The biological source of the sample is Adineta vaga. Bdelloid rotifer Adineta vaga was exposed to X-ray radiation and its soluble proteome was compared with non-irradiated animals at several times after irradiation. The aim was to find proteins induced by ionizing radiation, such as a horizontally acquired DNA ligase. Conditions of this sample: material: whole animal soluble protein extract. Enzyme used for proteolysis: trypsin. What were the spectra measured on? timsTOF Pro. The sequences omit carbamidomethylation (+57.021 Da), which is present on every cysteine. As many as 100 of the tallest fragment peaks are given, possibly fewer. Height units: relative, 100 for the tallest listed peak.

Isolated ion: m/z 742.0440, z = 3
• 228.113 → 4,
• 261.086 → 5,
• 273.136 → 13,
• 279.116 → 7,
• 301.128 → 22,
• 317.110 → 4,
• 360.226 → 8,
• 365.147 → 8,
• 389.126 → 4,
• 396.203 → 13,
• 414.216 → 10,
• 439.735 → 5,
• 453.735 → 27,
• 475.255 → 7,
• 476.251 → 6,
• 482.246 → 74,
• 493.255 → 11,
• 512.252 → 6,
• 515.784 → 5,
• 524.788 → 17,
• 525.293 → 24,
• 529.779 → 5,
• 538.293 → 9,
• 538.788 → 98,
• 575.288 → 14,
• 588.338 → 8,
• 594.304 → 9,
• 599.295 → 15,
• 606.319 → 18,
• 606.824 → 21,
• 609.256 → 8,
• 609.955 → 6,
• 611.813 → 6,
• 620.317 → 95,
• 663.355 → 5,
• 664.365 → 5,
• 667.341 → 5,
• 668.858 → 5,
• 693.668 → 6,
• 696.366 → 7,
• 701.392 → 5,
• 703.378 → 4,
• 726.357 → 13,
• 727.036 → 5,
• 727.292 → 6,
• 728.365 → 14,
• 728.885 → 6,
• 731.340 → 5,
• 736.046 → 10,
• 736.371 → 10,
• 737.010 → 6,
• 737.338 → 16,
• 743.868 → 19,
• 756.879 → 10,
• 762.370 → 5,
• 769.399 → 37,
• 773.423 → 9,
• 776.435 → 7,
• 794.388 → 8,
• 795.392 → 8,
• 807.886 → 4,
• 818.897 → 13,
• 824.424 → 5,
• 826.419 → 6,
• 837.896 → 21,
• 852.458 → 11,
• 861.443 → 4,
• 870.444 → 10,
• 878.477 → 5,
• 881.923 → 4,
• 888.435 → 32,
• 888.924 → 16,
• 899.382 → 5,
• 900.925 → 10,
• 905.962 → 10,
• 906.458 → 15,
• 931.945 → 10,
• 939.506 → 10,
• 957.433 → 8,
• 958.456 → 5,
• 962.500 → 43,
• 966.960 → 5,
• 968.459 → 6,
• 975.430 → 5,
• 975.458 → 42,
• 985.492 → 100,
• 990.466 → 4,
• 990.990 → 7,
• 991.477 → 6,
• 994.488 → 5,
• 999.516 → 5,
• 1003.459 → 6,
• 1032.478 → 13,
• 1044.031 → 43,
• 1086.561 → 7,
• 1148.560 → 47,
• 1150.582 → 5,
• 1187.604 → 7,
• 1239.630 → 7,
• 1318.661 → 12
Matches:
1. HYIANLGHGIYPDANIDNVK (confidence 0.99)
PTMs: none; Theoretical neutral mass: 2223.1073 Da; Mass error: +1.3 ppm; Backbone bonds with an ion: 16 of 19; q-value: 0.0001; Observed mass: 2223.110 Da; Order not shown by the fragments: A14-N15, N18-K20
Interpreted peaks:
ion	m/z
a2	273.136
b2	301.128
y3	360.226
b3-H2O	396.203
b3	414.216
b8++	453.735
y4	475.255
b9++	482.246
y9++	493.255
b10-H2O++	529.779
b10++	538.788
y5	588.338
b5	599.295
b11-NH3++	611.813
b11++	620.317
b13++	726.357
y13++	728.365
precursor-H2O+++	736.046
precursor-NH3+++	736.371
y14++	756.879
b7	769.399
y7	773.423
b15++	818.897
y16-H2O++	861.443
y16++	870.444
y8	888.435
y17++	905.962
b8	906.458
y18++	962.500
y9-NH3	968.459
y9	985.492
y19++	1044.031
y10	1148.560
b11	1239.630
y12	1318.661